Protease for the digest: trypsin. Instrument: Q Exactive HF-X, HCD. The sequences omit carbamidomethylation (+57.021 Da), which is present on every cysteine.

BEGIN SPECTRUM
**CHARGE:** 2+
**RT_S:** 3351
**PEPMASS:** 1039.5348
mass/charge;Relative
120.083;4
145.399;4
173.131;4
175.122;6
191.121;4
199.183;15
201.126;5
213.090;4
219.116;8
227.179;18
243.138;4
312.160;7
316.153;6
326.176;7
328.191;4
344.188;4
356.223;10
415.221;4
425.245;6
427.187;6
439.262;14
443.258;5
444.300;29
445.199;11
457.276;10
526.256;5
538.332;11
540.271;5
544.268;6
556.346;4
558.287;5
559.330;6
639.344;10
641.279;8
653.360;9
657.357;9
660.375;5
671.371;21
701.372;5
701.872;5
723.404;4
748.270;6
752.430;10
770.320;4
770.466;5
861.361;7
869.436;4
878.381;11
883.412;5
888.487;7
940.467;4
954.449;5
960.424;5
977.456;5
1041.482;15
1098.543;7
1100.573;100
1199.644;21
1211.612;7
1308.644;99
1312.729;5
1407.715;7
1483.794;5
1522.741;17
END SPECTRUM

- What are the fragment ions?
  199.183 (a2), 227.179 (b2), 312.160 (int(DVP)), 316.153 (int(TVD)), 326.176 (int(IET-H2O)), 344.188 (int(IET)), 356.223 (b3), 415.221 (int(TVDV)), 439.262 (b4-H2O), 443.258 (int(IETV)), 445.199 (int(ETVD)), 457.276 (b4), 538.332 (b5-H2O), 556.346 (b5), 641.279 (y5), 653.360 (b6-H2O), 671.371 (b6), 752.430 (b7-H2O), 770.320 (y6), 883.412 (y7), 954.449 (y8), 1041.482 (y9), 1308.644 (y12), 1407.715 (y13), 1522.741 (y14)

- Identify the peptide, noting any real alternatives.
  * IIETVDVPAVSALECGNYK, 90%